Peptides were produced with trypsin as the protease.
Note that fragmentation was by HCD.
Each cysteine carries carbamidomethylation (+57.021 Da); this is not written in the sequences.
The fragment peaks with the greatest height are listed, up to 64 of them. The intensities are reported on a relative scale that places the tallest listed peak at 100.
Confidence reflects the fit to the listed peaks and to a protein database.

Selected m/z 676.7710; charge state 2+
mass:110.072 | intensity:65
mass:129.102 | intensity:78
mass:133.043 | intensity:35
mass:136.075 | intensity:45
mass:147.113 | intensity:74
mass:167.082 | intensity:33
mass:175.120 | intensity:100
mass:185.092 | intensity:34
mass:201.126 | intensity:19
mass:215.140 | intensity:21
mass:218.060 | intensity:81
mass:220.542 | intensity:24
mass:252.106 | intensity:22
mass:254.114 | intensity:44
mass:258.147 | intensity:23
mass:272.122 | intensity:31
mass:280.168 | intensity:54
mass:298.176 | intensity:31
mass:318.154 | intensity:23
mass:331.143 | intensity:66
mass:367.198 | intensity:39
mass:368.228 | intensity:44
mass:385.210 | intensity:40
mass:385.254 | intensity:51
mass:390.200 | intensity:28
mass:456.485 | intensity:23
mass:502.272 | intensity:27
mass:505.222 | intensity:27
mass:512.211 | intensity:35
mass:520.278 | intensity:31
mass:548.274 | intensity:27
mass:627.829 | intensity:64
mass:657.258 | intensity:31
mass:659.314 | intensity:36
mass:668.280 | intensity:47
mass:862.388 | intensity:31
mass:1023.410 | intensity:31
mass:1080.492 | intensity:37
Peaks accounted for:
| m/z | ion |
|---|---|
| 147.113 | y1 |
| 390.200 | y3 |
| 505.222 | y4 |
| 668.280 | y5 |
| 218.060 | b2 |
| 331.143 | b3 |
| 129.102 | y1-H2O |
| 258.147 | y2-H2O |
| 133.043 | a1 |
| 110.072 | immonium H |
| 136.075 | immonium Y |
Best match: CGLCGHYDNEK
Estimated probability: 0.99
Alternatives: none
Precursor mass error: -0.8 ppm; Share of listed intensity explained: 37%; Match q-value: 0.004; Observed mass: 1351.527 Da; Order taken from the database: C1-G2, C4-H6, N9-E10